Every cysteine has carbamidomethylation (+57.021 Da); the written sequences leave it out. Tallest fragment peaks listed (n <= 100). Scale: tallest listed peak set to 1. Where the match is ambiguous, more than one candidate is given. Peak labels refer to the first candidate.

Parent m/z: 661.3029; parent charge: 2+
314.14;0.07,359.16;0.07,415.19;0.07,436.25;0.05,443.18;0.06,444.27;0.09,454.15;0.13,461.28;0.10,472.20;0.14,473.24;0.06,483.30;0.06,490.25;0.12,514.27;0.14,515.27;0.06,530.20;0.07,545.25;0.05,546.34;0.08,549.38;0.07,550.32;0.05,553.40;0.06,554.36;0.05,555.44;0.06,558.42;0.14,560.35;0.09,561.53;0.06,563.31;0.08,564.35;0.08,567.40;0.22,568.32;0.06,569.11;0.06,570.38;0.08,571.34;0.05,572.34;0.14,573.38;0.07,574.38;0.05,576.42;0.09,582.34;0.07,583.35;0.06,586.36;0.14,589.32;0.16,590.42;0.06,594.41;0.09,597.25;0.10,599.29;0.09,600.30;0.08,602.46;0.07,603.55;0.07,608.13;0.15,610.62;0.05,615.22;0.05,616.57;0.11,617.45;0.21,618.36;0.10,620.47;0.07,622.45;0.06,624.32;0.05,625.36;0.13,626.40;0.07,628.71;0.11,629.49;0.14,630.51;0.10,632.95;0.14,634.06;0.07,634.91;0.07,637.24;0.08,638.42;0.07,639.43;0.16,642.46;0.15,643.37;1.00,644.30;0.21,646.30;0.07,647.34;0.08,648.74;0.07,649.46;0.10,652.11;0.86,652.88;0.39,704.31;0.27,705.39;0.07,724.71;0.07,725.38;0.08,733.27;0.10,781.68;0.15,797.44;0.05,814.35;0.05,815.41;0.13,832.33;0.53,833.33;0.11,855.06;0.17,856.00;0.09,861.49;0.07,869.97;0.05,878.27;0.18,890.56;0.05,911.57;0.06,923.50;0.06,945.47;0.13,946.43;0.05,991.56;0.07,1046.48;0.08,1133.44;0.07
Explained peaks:
- 314.14: y(3)
- 359.16: b(4)-H2O
- 443.18: y(4)-H2O
- 461.28: y(4)
- 472.20: b(5)-H2O
- 490.25: b(5)
- 567.40: y(10)++
- 572.34: y(5)-NH3
- 573.38: y(5)-NH3 M+1
- 589.32: y(5)
- 652.11: prec-H2O++
- 704.31: y(6)
- 733.27: b(7)
- 814.35: y(7)-H2O
- 832.33: y(7)
- 833.33: y(7) M+1
- 861.49: b(8)
- 945.47: y(8)
- 946.43: y(8) M+1
- 1046.48: y(9)
- 1133.44: y(10)
Peptide call: TSSTIQDQFHSA (99%)
Mods: none; Molecular formula: C55H84N16O22; Calculated mass: 1320.5946 Da; Explained intensity: 30%; Bonds covered: 8 of 11

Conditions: Instrument: Orbitrap Fusion ETD, CID. Expect fragment mass errors of up to 0.5 m/z. No biological sample was used; the peptides were synthesised.